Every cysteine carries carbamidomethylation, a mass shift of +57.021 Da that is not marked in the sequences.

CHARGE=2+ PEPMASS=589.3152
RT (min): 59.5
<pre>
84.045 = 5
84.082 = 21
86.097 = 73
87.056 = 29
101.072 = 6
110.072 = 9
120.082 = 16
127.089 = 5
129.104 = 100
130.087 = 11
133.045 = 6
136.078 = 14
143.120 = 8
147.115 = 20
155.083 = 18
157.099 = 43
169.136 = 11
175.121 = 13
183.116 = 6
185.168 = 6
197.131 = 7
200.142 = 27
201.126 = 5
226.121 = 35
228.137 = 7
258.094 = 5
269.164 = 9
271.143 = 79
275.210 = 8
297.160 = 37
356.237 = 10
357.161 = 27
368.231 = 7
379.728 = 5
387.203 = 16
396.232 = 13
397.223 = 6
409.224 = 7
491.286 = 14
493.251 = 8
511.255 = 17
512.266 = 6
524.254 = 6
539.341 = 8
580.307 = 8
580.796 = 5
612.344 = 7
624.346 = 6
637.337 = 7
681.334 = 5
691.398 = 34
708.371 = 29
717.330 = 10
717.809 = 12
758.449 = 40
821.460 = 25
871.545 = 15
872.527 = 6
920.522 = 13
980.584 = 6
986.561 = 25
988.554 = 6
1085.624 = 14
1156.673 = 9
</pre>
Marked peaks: [(86.10, "imm L/I"), (120.08, "imm F"), (133.05, "a1"), (175.12, "y1"), (258.09, "b2"), (357.16, "b3"), (409.22, "y3"), (524.25, "y4"), (580.31, "precursor-H2O++"), (580.80, "precursor-NH3++"), (637.34, "y5"), (708.37, "y6"), (821.46, "y7"), (920.52, "y8")]
Peptide matches:
  CPVIAIDSFR | very strong
Modified residues: only the fixed ones
Elemental formula: C52H84N14O15S
Theoretical neutral mass: 1176.5961 Da
Explained intensity: 22%
Backbone bonds with an ion: 7 of 9
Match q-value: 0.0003
Organism: Homo sapiens
Neutral mass: 1176.616 Da
Stretches of unproven order: C1-P2, S8-F9

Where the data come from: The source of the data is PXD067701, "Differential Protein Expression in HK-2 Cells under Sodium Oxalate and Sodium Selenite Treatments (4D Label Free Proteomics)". Derived from Homo sapiens. Enzyme used for proteolysis: trypsin. MS/MS on Q Exactive, fragmentation by HCD.